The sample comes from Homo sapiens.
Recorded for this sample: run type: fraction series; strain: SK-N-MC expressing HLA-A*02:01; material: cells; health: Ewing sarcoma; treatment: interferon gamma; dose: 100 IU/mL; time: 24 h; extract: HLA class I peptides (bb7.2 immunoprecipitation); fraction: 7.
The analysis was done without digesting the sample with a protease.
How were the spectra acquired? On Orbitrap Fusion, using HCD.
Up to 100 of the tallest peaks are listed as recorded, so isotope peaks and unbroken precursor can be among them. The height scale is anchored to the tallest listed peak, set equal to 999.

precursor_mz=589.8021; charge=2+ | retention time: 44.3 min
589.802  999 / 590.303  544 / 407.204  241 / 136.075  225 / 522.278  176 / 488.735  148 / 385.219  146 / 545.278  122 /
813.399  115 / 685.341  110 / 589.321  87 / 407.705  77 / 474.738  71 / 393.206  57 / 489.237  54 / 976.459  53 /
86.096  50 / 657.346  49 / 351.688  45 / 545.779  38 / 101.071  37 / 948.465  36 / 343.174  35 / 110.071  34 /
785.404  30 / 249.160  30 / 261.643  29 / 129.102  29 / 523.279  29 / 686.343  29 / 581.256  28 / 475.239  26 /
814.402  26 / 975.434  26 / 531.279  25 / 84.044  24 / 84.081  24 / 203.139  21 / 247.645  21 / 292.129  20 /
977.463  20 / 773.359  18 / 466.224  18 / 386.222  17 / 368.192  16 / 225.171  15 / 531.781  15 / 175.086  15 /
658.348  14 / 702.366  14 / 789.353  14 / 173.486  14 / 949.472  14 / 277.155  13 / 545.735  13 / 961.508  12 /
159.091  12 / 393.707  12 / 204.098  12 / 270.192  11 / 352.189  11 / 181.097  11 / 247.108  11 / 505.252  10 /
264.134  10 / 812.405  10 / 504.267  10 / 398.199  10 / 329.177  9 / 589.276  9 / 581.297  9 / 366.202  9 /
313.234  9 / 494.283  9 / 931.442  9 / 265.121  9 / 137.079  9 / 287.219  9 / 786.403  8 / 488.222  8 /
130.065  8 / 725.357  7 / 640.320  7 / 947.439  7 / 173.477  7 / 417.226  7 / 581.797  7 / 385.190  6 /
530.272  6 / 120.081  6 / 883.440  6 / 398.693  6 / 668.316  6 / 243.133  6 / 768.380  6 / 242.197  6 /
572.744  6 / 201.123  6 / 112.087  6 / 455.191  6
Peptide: RLDHYQYLA, very strong, 99%
Theoretical neutral mass: 1177.5880 Da
Mass error: +1.4 ppm
Matched intensity: 82%
Source protein: Bridge-like lipid transfer protein family member 3A (BLTP3A, Q6BDS2)
Species: Homo sapiens
Precursor neutral mass: 1177.590 Da
Order taken from the database: R1-L2
Fragment ions: 203.139 -> y2, 366.202 -> y3, 270.192 -> b2, 385.219 -> b3, 522.278 -> b4, 261.643 -> b4(2+), 685.341 -> b5, 343.174 -> b5(2+), 813.399 -> b6, 407.204 -> b6(2+), 976.459 -> b7, 488.735 -> b7(2+), 545.278 -> b8(2+), 368.192 -> b3-NH3, 504.267 -> b4-H2O, 505.252 -> b4-NH3, 668.316 -> b5-NH3, 398.199 -> b6-H2O(2+), 398.693 -> b6-NH3(2+), 242.197 -> a2, 494.283 -> a4, 657.346 -> a5, 785.404 -> a6, 948.465 -> a7, 589.802 -> p(2+), 249.160 -> internal YL-CO, 264.134 -> internal YQ-CO, 277.155 -> internal YL, 292.129 -> internal YQ, 455.191 -> internal YQY, 84.044 -> immonium Q-NH3, 86.096 -> immonium L/I, 101.071 -> immonium Q, 110.071 -> immonium H, 112.087 -> immonium R-NH3, 136.075 -> immonium Y, 137.079 -> immonium Y isotope, 386.222 -> b3 isotope, 407.705 -> b6(2+) isotope, 489.237 -> b7(2+) isotope, 523.279 -> b4 isotope, 545.779 -> b8(2+) isotope, 590.303 -> p(2+) isotope, 658.348 -> a5 isotope, 686.343 -> b5 isotope, 786.403 -> a6 isotope, 814.402 -> b6 isotope, 949.472 -> a7 isotope, 977.463 -> b7 isotope